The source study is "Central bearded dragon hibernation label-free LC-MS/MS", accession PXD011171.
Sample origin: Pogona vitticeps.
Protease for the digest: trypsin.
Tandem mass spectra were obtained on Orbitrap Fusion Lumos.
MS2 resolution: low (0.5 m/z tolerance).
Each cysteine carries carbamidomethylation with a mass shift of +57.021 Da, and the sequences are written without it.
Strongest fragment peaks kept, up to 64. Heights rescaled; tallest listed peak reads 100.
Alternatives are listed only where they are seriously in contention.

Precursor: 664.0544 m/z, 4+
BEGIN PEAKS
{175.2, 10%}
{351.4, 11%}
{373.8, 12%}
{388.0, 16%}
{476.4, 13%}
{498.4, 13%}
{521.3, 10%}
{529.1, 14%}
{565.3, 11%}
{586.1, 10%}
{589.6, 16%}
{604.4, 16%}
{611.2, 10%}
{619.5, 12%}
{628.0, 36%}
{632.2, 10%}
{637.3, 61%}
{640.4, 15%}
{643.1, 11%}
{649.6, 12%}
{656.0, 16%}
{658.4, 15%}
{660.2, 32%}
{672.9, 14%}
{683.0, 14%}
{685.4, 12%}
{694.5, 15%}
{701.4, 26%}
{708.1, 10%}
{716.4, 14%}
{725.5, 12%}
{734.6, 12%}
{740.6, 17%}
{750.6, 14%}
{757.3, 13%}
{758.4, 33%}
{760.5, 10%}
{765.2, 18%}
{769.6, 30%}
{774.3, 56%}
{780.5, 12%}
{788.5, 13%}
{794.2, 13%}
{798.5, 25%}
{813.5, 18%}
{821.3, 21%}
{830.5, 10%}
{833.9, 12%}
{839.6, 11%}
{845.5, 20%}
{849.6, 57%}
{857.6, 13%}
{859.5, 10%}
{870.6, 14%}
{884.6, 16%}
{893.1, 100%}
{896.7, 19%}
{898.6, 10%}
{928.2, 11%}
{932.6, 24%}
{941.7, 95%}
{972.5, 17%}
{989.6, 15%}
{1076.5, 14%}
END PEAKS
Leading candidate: MMHRDSTLSSESSQSGSSGPQSLTR [firm]
Mods: none; Theoretical neutral mass: 2652.1868 Da; Share of listed intensity explained: 25%; Backbone bonds with an ion: 11 of 24; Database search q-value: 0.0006; Protein: Small G protein signaling modulator 1 isoform X1 (SGSM1, A0ABM5F281); Taxon: Pogona vitticeps; Measured neutral mass: 2652.188 Da; Residues the ladder does not order: M1-T7, S9-S13, S18-G19, S22-T24
Fragment assignments:
ion	m/z
y1	175.2
y6++	351.4
y4	476.4
y5	604.4
y13-H2O++	637.3
b12-H2O++	672.9
y6	701.4
b13-H2O++	716.4
b13++	725.5
b6 or y7	758.4
b14-H2O++	780.5
y8	845.5
b7	859.5
y9	932.6
b8	972.5
y10	989.6
y11	1076.5